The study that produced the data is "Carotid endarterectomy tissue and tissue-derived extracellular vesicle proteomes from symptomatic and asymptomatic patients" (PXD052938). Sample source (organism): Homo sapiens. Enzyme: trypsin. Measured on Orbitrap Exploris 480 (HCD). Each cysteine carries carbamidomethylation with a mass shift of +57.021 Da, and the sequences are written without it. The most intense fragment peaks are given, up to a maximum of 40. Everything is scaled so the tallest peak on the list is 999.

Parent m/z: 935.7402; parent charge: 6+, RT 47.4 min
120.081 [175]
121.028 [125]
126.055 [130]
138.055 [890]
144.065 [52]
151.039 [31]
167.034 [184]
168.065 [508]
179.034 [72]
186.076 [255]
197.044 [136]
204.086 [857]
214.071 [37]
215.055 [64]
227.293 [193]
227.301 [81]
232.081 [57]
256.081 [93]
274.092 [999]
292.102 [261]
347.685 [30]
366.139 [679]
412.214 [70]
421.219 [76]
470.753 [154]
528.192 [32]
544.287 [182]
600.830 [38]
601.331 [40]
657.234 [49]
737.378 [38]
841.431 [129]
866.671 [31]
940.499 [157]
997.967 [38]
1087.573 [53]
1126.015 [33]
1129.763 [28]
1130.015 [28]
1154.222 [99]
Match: unassigned
Precursor neutral mass: 5608.398 Da